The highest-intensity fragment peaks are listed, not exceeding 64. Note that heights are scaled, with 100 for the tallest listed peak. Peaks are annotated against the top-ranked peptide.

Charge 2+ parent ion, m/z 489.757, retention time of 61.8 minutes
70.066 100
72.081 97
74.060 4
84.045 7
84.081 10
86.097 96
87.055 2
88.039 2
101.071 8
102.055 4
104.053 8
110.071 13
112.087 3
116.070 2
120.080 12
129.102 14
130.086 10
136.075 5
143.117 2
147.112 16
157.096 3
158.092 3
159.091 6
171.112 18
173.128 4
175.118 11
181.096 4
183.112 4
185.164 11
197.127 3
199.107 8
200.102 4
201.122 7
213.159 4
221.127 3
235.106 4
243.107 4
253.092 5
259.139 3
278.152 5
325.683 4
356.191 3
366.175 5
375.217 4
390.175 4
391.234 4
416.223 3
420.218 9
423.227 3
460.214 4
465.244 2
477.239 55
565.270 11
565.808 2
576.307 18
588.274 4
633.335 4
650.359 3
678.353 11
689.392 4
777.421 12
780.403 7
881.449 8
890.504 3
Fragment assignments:
y1 +K 147.112
y2 +M 278.152
y3 +L 391.234
y5 +NQ 633.335
y6 +F 780.403
y7 +T 881.449
b2 +PT 199.107
b4 +FN 460.214
b5 +Q 588.274
y1-H2O 129.102
y1-NH3 130.086
b2-H2O 181.096
a2 171.112
internal NQ 243.107
internal NQL 356.191
internal FNQ 390.175
immonium P 70.066
immonium T 74.060
immonium Q-NH3 84.045
immonium K-NH3 84.081
immonium L/I 86.097
immonium N 87.055
immonium Q 101.071
immonium M 104.053
immonium F 120.080
Sequence: PTFNQLMK
Confidence: 0.95
Theoretical neutral mass: 977.5004 Da; Explained intensity: 51%; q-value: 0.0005; From protein: Desmoplakin b (LOC115591463, A0A671W225); Protein's organism: Sparus aurata; Measured neutral mass: 977.499 Da

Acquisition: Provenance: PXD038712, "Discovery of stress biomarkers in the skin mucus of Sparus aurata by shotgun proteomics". The sample analysed here came from Sparus aurata. Sample details: material: skin mucus; treatment: hypoxia. Digestion protease: trypsin. Acquired on Q Exactive.